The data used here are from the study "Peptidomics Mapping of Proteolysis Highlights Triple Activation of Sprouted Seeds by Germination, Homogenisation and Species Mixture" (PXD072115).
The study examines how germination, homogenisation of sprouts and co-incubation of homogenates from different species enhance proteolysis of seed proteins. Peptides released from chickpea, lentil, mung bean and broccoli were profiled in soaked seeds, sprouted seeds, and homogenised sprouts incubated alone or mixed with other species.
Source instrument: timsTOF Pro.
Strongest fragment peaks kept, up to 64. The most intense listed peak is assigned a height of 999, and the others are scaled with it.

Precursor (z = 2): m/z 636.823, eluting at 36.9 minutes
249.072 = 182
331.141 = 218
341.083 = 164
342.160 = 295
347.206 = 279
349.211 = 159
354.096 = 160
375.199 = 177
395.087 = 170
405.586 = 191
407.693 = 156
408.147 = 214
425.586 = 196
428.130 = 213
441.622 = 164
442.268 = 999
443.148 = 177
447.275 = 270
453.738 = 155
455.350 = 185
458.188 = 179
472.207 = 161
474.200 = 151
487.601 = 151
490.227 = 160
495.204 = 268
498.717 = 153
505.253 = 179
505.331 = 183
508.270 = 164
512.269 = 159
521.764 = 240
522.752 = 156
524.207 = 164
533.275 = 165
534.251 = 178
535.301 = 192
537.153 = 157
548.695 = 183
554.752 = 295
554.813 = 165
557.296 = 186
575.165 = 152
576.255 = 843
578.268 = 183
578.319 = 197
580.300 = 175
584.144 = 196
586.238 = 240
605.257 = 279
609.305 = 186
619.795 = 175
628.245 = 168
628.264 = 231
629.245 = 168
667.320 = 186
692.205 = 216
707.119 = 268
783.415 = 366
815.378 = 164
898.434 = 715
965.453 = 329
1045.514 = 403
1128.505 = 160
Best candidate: GGIFDFGHPLVN (40%) or GGLFDFGHPLVN (40%)
Leucine and isoleucine cannot be told apart here.
Fragment annotation for the leading candidate: 442.268 is y4 | 783.415 is y7 | 898.434 is y8 | 1045.514 is y9 | 375.199 is b4 | 490.227 is b5 | 347.206 is a4